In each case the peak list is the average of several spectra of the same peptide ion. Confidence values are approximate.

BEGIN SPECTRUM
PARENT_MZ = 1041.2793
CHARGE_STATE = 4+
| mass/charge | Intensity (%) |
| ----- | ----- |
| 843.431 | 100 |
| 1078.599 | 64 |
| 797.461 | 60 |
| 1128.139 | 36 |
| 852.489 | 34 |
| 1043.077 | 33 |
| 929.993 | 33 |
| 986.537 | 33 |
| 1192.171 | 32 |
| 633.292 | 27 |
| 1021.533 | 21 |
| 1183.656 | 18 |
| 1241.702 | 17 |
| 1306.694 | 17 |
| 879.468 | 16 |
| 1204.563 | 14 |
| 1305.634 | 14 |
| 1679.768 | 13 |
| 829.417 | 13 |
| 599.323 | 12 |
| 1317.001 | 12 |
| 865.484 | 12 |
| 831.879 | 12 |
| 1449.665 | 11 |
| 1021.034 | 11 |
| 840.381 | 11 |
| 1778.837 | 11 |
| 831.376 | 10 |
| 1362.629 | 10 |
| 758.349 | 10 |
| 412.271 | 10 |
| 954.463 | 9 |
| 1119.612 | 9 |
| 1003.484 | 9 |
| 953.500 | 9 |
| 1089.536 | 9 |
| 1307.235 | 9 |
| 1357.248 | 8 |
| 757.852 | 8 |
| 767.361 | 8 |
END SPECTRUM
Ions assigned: y3 +HKK = 412.271; y8 = 953.500; y15^2 = 879.468; y16^2 +T = 929.993; y17^2 +L = 986.537; y18^2 +L = 1043.077; y19^2 +A = 1078.599; y20^2 +V = 1128.139; y23^2 +EVQ[Deamidated] = 1306.694; y24^2 +T = 1357.248; b10 = 1089.536; b11 +D = 1204.563; b12 +T = 1305.634; b13 +G = 1362.629; b14 +S = 1449.665; b16 +TE = 1679.768; b16^2 = 840.381; b17 +V = 1778.837; y20-17^2 = 1119.612; y21-18^2 = 1183.656; b15-17^2 = 767.361; b16-18^2 = 831.376; b16-17^2 = 831.879
Proposed peptide: IVSEFGRDANDTGSTEVQ[Deamidated]VALLTAQINHLQGHFAEHKK
Probability: 85%
Formula: C181H285N53O60
Bond coverage: 16 of 37
From protein: Small ribosomal subunit protein uS15 (rpsO, P0ADZ4)
Location: 11-48
Taxon: Escherichia coli
Order not shown by the fragments: I1-N10, A24-Q30, G31-E35, H36-K38

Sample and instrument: Material from Escherichia coli was analysed. Fragmentation was done with HCD.